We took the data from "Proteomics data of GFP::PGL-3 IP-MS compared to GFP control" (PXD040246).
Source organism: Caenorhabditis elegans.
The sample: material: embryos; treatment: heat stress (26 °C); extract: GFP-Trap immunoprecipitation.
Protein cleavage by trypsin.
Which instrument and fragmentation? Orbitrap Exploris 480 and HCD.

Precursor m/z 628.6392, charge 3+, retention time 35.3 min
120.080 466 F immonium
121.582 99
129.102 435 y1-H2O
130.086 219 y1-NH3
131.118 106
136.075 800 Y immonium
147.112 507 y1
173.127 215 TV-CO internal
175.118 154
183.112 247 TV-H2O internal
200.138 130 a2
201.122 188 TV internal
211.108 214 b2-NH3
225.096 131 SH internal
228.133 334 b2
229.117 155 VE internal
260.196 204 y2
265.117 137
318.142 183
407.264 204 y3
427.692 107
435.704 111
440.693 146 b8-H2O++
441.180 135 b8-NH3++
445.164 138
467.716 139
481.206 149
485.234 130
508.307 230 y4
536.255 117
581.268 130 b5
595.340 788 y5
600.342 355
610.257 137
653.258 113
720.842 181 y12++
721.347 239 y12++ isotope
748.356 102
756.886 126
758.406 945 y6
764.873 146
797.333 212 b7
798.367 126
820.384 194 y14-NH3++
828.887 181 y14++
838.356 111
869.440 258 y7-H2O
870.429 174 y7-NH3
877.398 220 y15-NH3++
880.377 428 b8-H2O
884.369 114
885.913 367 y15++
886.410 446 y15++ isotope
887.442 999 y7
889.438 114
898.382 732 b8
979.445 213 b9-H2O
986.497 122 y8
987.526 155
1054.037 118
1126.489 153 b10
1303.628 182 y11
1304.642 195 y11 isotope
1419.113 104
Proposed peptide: LNESHSETVEYSTFIK
ID confidence: 0.99
Modifications: none
Formula: C83H126N20O30
Theoretical neutral mass: 1882.8949 Da
Intensity explained: 78%
Bonds covered: 13 of 15
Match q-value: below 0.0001
Protein match: Helicase ATP-binding domain-containing protein (drh-3, Q93413)
Position in protein: 712-727
Observed mass: 1882.896 Da